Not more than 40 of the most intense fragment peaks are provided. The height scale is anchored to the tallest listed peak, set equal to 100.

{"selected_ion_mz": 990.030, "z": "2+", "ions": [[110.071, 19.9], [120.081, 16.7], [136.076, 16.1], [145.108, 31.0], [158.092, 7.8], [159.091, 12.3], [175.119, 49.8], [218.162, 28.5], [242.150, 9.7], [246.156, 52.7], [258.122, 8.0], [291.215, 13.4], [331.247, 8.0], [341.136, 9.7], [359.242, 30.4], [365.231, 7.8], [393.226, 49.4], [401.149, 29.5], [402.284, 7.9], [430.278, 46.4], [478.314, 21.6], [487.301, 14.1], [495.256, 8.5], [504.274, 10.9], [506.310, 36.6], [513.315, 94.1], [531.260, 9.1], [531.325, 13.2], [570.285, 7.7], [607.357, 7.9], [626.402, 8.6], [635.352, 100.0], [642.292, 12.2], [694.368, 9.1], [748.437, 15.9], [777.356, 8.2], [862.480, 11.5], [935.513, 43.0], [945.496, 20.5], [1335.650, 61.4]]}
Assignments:
y(1): 175.119
y(5): 694.368
y(7): 935.513
y(11): 1335.650
b(1): 246.156
b(2): 359.242
b(3): 430.278
b(4): 531.325
y(1)-NH3: 158.092
b(4)-H2O: 513.315
b(5)-H2O: 626.402
a(1): 218.162
a(2): 331.247
a(3): 402.284
LQ internal: 242.150
AW internal: 258.122
PGMD internal: 401.149
PGMDLQ internal: 642.292
immonium Y: 136.076
immonium W: 159.091
intact tag: 145.108
Peptide call: (itraq4)-TLATLPGMDLQYVAWR (almost certain)
Modified residues: an iTRAQ 4-plex tag on the N-terminus; Elemental formula: C88[13C]3H143N22[15N]O24S; Monoisotopic mass: 1978.0468 Da; Share of listed intensity explained: 60%; Bonds covered: 8 of 15; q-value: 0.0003; Taxon: Mus musculus; Measured neutral mass: 1978.045 Da

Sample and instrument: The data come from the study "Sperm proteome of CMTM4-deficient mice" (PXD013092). Sample origin: Mus musculus. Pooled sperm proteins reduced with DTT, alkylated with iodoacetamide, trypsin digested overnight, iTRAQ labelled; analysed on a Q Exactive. Recorded for this sample: material: sperm; itraq mix: Cmtm4 knockout and wild type. The protease here was trypsin. The instrument in this experiment was Q Exactive.